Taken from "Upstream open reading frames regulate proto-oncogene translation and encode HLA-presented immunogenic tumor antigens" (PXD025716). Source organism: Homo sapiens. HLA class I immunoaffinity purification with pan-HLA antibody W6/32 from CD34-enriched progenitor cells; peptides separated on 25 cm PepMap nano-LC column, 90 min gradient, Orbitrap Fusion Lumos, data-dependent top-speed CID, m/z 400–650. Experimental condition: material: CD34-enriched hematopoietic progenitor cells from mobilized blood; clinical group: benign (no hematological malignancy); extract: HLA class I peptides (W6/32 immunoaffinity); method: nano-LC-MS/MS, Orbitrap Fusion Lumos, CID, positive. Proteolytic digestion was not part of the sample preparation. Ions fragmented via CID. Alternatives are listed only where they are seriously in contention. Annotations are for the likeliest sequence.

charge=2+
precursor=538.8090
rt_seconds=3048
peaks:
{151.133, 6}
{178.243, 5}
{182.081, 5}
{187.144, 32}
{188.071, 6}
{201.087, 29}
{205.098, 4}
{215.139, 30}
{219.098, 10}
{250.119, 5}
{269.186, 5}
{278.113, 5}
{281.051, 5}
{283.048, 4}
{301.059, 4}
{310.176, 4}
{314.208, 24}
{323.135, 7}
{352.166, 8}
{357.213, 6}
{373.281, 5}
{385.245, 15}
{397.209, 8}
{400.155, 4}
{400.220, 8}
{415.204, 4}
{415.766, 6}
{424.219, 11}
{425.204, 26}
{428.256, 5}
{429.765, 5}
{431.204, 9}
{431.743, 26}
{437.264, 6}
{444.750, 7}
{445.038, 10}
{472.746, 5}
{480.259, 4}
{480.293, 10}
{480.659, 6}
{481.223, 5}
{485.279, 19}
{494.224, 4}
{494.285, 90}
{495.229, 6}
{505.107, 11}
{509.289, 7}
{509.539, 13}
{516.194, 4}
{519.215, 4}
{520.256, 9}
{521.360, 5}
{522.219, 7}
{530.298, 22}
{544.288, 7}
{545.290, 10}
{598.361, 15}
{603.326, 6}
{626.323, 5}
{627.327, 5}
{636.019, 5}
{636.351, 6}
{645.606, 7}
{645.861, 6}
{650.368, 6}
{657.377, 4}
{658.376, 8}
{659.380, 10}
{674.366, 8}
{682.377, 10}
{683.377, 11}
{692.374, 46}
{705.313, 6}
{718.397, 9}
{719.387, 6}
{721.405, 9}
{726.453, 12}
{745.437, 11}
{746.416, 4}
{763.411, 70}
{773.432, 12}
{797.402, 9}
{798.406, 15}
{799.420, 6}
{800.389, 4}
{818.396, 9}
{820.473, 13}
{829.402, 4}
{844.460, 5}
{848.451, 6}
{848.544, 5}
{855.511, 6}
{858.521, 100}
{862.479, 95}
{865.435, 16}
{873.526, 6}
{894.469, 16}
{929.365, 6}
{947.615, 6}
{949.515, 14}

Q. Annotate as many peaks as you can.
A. 219.098 -> y2 +EA, 692.374 -> y6, 763.411 -> y7 +A, 862.479 -> y8 +V, 431.743 -> y8++, 215.139 -> b2 +TL, 314.208 -> b3 +V, 385.245 -> b4 +A, 745.437 -> b7 +GRF, 858.521 -> b8 +I, 429.765 -> b8++, 494.285 -> b9++ +E, 201.087 -> y2-H2O, 674.366 -> y6-H2O, 485.279 -> b9-H2O++, 187.144 -> a2, 530.298 -> precursor-NH3++

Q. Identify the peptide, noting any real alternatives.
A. TLVAGRFIEA [secure, 99%]

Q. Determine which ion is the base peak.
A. The ion observed at m/z 858.521 is b8. It represents the first 8 residues (TLVAGRFI), charge 1+.

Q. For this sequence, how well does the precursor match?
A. Error +0.8 ppm vs. calculated m/z 538.8086.